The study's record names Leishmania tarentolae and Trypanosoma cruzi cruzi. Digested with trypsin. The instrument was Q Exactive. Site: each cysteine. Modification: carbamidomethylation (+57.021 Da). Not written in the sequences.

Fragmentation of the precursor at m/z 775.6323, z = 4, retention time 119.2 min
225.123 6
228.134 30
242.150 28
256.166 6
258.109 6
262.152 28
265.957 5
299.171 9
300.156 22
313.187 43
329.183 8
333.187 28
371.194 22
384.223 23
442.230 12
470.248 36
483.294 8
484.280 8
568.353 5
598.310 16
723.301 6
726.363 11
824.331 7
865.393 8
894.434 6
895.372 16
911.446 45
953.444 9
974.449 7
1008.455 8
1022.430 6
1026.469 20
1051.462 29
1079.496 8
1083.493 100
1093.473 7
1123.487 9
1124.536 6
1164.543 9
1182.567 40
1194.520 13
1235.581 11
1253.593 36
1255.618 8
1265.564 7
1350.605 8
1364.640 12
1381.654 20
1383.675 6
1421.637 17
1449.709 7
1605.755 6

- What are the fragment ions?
  m/z 262.152: y2 +SR
m/z 333.187: y3 +A
m/z 470.248: y4 +H
m/z 598.310: y5 +Q
m/z 726.363: y6 +Q
m/z 911.446: y8 +GQ
m/z 1026.469: y9 +D
m/z 1083.493: y10 +G
m/z 1182.567: y11 +V
m/z 1253.593: y12 +A
m/z 1381.654: y13 +Q
m/z 228.134: b3 +GVA
m/z 329.183: b4 +T
m/z 865.393: b8
m/z 1051.462: b10 +GE
m/z 1164.543: b11 +L
m/z 1235.581: b12 +A
m/z 1350.605: b13 +D
m/z 1421.637: b14 +A
m/z 1605.755: b16 +LA
m/z 1008.455: y9-H2O
m/z 1364.640: y13-NH3
m/z 242.150: int. IQ
m/z 256.166: int. ALA
m/z 258.109: int. ADA
m/z 299.171: int. QAV
m/z 300.156: int. GEL
m/z 313.187: int. AIQ
m/z 371.194: int. GELA
m/z 384.223: int. AIQA

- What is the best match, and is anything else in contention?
  GVATGCRYGELADALAIQAVGDGQQQHASR (99%)

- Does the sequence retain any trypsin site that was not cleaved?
  Missed after R7; count 1.

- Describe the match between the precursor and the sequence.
  m/z (calc) = 775.6311; error = +1.6 ppm.